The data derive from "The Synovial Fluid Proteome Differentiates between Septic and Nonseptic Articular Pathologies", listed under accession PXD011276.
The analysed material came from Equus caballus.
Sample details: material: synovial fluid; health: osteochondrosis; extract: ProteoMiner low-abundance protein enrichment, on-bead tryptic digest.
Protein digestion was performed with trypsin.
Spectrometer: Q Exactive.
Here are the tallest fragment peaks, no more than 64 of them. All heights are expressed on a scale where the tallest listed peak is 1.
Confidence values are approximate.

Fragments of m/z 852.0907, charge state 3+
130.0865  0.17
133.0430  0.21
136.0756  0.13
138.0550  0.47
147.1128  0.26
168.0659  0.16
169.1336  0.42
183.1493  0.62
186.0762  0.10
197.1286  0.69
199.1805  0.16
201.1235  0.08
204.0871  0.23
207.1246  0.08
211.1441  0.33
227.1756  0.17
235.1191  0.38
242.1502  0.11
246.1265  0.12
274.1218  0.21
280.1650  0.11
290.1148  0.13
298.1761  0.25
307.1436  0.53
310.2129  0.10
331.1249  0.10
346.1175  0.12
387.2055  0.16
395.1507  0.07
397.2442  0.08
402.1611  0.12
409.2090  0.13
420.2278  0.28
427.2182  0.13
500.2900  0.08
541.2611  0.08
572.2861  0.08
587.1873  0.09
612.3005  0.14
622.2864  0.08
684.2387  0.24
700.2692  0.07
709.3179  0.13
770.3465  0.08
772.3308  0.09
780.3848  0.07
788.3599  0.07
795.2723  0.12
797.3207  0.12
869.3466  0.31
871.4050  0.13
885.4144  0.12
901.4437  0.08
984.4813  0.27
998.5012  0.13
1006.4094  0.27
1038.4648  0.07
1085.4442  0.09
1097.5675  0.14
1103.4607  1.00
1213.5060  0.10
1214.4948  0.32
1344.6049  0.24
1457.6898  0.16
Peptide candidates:
- VPLSENAC(+57.02)LLLIQPHC(+57.02)SSDLC(+57.02)K | 0.99
Chemical formula: C108H180N30O35S3; Calculated monoisotopic mass: 2553.2390 Da; Explained intensity: 80%; Bond coverage: 15 of 21; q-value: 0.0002; Protein match: Angiotensinogen (AGT, F6W4R2); Location: 350-371; Protein's organism: Equus caballus
Peak annotations: 1103.4607 y(9) | 197.1286 b(2) | 183.1493 PL-28 internal | 307.1436 y(2) | 169.1336 a(2) | 235.1191 PH internal | 211.1441 PL internal | 1214.4948 y(10)-17 | 869.3466 y(7) | 420.2278 y(3) | 984.4813 b(9) | 1006.4094 y(8) | 147.1128 y(1) | 298.1761 PLS internal | 684.2387 PHC(+57.02)SSD internal | 1344.6049 y(11) | 133.0430 imm C(cam) | 274.1218 C(+57.02)L internal | 130.0865 y(1)-17 | 227.1756 LL internal | 199.1805 LL-28 internal | 387.2055 C(+57.02)LL internal | 1457.6898 y(12) | 1097.5675 b(10) | 612.3005 PLSENA internal | 427.2182 PLSE internal | 709.3179 y(6) | 871.4050 b(8) | 290.1148 y(2)-17 | 346.1175 NAC(+57.02) internal | 246.1265 C(+57.02)L-28 internal | 402.1611 SENA internal | 280.1650 PLS-18 internal | 242.1502 IQ internal | 1213.5060 y(10)-18 | 310.2129 b(3) | 331.1249 SEN internal | 1085.4442 y(9)-18 | 397.2442 b(4) | 622.2864 y(5) | 541.2611 PLSEN internal | 207.1246 PH-28 internal | 500.2900 C(+57.02)LLL internal | 201.1235 LS internal | 395.1507 PHC(+57.02) internal